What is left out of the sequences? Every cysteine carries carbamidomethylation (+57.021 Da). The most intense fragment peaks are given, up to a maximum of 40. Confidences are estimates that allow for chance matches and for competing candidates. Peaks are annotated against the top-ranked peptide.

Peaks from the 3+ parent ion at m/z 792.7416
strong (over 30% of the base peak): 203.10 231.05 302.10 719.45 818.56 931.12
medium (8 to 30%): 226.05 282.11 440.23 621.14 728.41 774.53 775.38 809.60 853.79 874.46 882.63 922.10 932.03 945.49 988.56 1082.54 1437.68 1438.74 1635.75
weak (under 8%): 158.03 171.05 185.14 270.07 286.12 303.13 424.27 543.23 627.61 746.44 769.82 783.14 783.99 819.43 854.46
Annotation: y1 185.14; a2 203.10; b2 231.05; y2 282.11; b3 302.10; y18 3+ 621.14; y13 2+ 719.45; y7-H2O 728.41; y7 746.44; y14 2+ 769.82; y15-H2O 2+ 809.60; y15 2+ 818.56; y16 2+ 853.79; y8 874.46; y17 2+ 882.63; y18-H2O 2+ 922.10; y18 2+ 931.12; y9 945.49; y19 2+ 988.56; y10 1082.54; y13 1437.68; y13 M+1 1438.74; y15 1635.75
ID: MVAVDPGAPTPEEHAQGAVTK(+8)PR(+10), 99%
Chemical formula: C89[13C]12H164N24[15N]6O33S; Error: +0.3 ppm; Share of listed intensity explained: 78%; From protein: Inositol-trisphosphate 3-kinase C (ITPKC, Q96DU7); Organism: Homo sapiens; Observed mass: 2375.203 Da; Order taken from the database: M1-V2, P11-E13, G17-K21

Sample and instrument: Sample organism: Homo sapiens. The experiment used Orbitrap Fusion as its mass spectrometer. Fragment tolerance: 0.5 m/z.